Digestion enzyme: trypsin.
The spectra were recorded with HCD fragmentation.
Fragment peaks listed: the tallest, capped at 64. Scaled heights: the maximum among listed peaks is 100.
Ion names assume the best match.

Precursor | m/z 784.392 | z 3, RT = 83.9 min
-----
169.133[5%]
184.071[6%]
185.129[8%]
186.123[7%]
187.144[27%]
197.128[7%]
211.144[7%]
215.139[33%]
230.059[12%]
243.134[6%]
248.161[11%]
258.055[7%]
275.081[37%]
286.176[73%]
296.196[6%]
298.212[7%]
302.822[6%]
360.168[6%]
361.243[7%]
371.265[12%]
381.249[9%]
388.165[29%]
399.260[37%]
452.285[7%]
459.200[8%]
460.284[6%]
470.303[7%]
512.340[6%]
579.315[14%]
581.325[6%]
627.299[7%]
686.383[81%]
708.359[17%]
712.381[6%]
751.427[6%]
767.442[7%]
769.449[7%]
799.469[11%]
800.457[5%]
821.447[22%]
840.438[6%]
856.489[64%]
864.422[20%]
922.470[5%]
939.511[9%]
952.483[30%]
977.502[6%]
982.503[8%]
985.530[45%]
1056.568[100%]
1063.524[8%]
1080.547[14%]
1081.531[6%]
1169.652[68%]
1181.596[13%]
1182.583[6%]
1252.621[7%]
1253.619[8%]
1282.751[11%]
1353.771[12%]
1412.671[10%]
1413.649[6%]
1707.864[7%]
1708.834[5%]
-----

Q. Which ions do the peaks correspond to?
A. y2 = 248.16 | b2-17 = 258.06 | b2 = 275.08 | int. PVV = 296.20 | a3 = 360.17 | y3 = 361.24 | b3 = 388.17 | b4 = 459.20 | y5 = 579.32 | b6-17 = 627.30 | y6 = 708.36 | y7 = 821.45 | b8 = 840.44 | b9-17 = 922.47 | b9 = 939.51 | y8 = 952.48 | y18^2 = 982.50 | y9-17 = 1063.52 | y9 = 1080.55 | b10-18 = 1081.53 | y10 = 1181.60 | y11 = 1252.62 | b12-18 = 1253.62 | y12 = 1412.67 | y15 = 1707.86

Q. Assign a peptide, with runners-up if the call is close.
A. {"C[Carbamidomethyl]NLAGKPVVC[Carbamidomethyl]ATQMLESMITK": 0.99}
Looks chimeric with: TIAIIAEGIPEALTR [z=2] - b2 = 215.14 | b3 = 286.18 | b4 = 399.26 | y4 = 460.28 | b5 = 512.34 | y6 = 686.38 | b8 = 769.45 | y7 = 799.47 | y8 = 856.49 | y9 = 985.53 | y10 = 1056.57 | y11 = 1169.65 | y13 = 1353.77